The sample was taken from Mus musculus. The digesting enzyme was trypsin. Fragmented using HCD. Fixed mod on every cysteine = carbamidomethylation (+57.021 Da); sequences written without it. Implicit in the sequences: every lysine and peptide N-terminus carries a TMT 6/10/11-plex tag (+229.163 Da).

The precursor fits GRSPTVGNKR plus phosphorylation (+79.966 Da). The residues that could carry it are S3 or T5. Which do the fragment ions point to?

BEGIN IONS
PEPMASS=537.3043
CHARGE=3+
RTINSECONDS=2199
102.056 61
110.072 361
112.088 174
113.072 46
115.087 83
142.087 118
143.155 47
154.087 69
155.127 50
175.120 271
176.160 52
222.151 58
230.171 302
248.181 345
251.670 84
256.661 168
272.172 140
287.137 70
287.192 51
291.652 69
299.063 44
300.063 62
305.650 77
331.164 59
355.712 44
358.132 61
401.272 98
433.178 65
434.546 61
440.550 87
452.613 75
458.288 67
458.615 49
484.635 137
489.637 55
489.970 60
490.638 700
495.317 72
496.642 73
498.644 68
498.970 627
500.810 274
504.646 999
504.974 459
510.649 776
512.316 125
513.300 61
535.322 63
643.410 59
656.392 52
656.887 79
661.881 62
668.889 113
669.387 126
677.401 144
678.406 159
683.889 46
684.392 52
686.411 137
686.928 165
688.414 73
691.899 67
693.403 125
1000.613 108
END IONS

The signal assigned to b3^2 at 305.650, y7^2 at 500.810 and y7 at 1000.613 is compatible with S3 and not with T5. The site is S3, and the peptide is written GRS(ph)PTVGNKR.

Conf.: 99%
Assigned peaks:
| m/z | ion |
|---|---|
| 112.09 | Imm-R-17 |
| 175.12 | y1 |
| 222.15 | b2^2 |
| 230.17 | tag ion |
| 256.66 | b3-98^2 |
| 287.19 | b1 |
| 305.65 | b3^2 |
| 355.71 | b5-98^2 |
| 500.81 | y7^2 |
| 504.65 | parent-98^3 |
| 512.32 | b3-98 |
| 535.32 | y8-98^2 |
| 686.41 | y4-17 |
| 1000.61 | y7 |